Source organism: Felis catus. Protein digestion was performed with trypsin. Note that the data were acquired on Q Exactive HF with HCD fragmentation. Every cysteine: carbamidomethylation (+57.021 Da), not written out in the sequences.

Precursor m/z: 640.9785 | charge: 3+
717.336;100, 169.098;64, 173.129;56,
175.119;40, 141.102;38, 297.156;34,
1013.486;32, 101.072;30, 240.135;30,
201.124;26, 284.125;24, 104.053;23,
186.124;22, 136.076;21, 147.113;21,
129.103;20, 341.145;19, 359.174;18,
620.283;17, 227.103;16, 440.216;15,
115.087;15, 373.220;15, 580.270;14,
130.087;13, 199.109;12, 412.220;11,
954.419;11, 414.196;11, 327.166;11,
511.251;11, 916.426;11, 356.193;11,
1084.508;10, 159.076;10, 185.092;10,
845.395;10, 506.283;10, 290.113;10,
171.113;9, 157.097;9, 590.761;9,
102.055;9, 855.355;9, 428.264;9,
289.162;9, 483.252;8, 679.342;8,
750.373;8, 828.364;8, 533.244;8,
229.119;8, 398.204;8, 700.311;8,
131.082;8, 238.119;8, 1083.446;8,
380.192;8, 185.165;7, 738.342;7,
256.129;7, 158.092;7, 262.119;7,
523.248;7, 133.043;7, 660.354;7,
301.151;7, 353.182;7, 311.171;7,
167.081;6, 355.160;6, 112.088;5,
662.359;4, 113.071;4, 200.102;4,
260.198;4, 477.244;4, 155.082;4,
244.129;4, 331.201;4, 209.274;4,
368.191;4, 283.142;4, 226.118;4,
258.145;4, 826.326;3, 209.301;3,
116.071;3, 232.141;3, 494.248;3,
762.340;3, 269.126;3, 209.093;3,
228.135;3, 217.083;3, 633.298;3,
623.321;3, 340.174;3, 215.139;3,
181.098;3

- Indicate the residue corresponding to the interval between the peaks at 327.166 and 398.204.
  Observed 71.038, residue mass 71.037, matched to alanine (A).

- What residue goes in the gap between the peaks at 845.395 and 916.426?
  The observed gap, 71.031, agrees with the residue mass of alanine (A), 71.037.

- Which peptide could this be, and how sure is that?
    ASPAAPADGVAPAQPSCPTR (near certain)

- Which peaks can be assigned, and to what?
  101.072  immonium Q
112.088  immonium R-NH3
131.082  a2+
133.043  immonium C(cam)
158.092  y1-NH3+
159.076  b2+
175.119  y1+
228.135  a3+
238.119  b3-H2O+
240.135  internal PAA
256.129  b3+
284.125  internal PAD
297.156  internal PAQ
311.171  internal AAPA
327.166  b4+
341.145  internal PADG
355.160  internal APAD
356.193  y3-NH3+
359.174  y6++
368.191  internal APAQ
373.220  y3+
380.192  b5-H2O+
398.204  b5+
414.196  y7-H2O++
440.216  internal PADGV
477.244  b6-H2O+
511.251  internal PADGVA
523.248  internal PAAPAD
620.283  y5+
700.311  y6-NH3+
717.336  y6+
738.342  b9+
828.364  y7-NH3+
845.395  y7+
916.426  y8+
1013.486  y9+

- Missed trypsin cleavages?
  Zero.